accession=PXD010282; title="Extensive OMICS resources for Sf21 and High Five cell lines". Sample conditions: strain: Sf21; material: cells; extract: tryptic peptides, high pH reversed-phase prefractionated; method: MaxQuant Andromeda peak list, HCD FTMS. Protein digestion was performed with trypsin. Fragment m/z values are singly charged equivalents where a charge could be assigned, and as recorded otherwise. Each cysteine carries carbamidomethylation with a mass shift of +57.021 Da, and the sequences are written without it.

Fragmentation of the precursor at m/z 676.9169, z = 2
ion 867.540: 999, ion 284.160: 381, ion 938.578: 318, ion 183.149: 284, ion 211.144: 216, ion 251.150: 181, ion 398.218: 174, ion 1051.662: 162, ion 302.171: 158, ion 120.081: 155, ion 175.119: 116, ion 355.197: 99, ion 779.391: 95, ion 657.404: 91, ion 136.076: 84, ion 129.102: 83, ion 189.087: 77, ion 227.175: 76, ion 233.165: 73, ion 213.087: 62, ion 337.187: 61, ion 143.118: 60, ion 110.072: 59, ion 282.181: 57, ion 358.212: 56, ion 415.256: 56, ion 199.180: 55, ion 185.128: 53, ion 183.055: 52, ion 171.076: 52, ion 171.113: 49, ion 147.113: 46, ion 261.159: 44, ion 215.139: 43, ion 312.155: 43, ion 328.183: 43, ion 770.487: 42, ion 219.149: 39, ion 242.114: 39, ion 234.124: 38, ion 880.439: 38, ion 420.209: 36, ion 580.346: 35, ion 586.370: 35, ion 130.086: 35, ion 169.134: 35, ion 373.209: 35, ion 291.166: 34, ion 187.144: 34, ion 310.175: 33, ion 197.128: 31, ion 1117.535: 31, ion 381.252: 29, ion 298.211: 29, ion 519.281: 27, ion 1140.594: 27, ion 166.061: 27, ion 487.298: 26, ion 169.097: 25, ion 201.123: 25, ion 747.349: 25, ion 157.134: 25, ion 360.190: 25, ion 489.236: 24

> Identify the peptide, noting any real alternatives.
STILAPIAVQAIR
Match probability: 99%
Not ruled out: nothing close

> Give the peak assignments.
867.540 is y8, 284.160 is b3-H2O, 938.578 is y9, 183.149 is internal PI-CO, 211.144 is internal PI, 1051.662 is y10, 302.171 is b3, 175.119 is y1, 657.404 is y6, 189.087 is b2, 227.175 is internal IL, 143.118 is internal AV-CO, 282.181 is internal LAP, 415.256 is b4, 199.180 is internal IL-CO, 185.128 is internal LA, 171.076 is b2-H2O, 171.113 is internal AV, 215.139 is internal TI, 770.487 is y7, 580.346 is internal PIAVQA, 586.370 is y5, 187.144 is internal TI-CO, 197.128 is internal TI-H2O, 381.252 is internal PIAV, 298.211 is internal ILA, 487.298 is y4, 169.097 is internal AP, 157.134 is internal LA-CO

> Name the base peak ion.
Peak m/z 867.540 -> y8: the last 8 residues (PIAVQAIR), charge 1+.

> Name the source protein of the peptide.
T-complex protein 1 subunit delta (LOC118281587, A0A2H1V5C0, Spodoptera frugiperda), residues 173 to 185.